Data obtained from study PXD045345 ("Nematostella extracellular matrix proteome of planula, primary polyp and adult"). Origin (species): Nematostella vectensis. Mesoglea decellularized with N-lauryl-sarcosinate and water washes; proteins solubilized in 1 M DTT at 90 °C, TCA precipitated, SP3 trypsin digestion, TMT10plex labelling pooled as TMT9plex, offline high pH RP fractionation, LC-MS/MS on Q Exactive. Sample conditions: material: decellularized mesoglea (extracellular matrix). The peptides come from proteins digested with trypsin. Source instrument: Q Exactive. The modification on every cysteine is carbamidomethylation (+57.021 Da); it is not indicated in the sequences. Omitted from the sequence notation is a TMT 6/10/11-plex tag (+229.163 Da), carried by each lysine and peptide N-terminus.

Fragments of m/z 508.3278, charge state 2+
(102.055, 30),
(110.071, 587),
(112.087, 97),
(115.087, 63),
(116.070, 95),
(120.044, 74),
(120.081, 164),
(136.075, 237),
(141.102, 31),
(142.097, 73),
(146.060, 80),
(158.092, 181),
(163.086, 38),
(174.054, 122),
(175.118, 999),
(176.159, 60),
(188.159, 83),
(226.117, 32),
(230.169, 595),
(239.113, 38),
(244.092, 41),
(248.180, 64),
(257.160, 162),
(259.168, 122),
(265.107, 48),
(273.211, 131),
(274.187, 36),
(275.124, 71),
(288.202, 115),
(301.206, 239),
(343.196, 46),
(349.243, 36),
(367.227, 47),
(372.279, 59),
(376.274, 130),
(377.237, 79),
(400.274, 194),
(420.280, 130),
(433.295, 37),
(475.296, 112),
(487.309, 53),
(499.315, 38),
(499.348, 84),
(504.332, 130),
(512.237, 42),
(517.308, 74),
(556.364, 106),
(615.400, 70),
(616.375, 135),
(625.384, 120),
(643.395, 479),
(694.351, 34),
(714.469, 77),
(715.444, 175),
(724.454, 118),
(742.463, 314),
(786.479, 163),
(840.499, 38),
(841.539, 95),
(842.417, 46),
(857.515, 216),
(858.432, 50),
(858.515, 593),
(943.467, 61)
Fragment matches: 175.118 [y1+], 274.187 [y2+], 517.308 [y5+], 616.375 [y6+], 715.444 [y7+], 301.206 [b1+], 400.274 [b2+], 556.364 [b4+], 643.395 [b5+], 742.463 [b6+], 841.539 [b7+], 158.092 [y1-NH3+], 257.160 [y2-NH3+], 625.384 [b5-H2O+], 724.454 [b6-H2O+], 273.211 [a1+], 372.279 [a2+], 615.400 [a5+], 714.469 [a6+], 499.315 [p-H2O++], 343.196 [VVGS internal], 112.087 [Imm-R-NH3], 230.169 [cleaved tag]
Peptide: AVVGSVVR (99%)
Molecular formula: C42[13C]4H83N12[15N]O12
Precursor error: +2.1 ppm
Matched intensity: 51%
Bond coverage: 7 of 7
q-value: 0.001